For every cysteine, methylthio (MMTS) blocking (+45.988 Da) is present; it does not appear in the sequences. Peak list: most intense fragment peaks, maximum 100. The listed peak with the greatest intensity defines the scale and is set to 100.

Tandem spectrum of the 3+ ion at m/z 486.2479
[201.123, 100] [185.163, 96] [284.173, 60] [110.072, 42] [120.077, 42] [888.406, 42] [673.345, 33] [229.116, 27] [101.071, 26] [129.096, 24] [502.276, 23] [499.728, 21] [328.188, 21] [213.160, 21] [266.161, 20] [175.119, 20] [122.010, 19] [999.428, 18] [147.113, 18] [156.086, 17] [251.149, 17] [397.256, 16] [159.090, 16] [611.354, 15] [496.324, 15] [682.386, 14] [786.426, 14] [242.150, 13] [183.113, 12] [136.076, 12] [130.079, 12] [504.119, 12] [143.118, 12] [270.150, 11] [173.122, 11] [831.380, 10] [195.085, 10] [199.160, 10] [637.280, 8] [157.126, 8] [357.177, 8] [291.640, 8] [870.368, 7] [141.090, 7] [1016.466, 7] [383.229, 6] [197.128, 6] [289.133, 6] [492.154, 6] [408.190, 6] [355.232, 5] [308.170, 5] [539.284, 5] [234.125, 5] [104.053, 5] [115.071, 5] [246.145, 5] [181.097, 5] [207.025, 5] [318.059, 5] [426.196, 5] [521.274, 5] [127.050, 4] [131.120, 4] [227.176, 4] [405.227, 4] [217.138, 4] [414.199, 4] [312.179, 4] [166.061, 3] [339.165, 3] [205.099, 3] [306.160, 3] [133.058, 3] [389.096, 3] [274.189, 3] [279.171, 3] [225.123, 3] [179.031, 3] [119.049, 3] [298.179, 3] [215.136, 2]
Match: VIDIQGCADVIHK (0.99)
Modifications: only the fixed ones; Formula: C62H105N17O19S2; Calculated mass: 1455.7214 Da; Precursor error: +0.3 ppm; Bond coverage: 11 of 12; Source protein: Cystathionine gamma-lyase (CTH, E1BYF1); Residues: 160-172; Order taken from the database: V1-I2
Interpreted peaks: 101.07 (immonium Q), 110.07 (immonium H), 147.11 (y1), 185.16 (a2), 213.16 (b2), 266.16 (y2-H2O), 284.17 (y2), 328.19 (b3), 357.18 (int DIQ), 397.26 (y3), 414.20 (int DIQG), 496.32 (y4), 499.73 (y9-H2O++), 611.35 (y5), 682.39 (y6), 831.38 (y7), 888.41 (y8), 999.43 (y9-NH3), 1016.47 (y9)

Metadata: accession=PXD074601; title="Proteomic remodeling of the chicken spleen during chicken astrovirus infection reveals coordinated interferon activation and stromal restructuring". The sample was sourced from Gallus gallus. Sample details: strain: specific-pathogen-free White Leghorn; material: spleen; time: 4 days post-infection. Cleavage enzyme: trypsin. For these measurements the instrument was Q Exactive.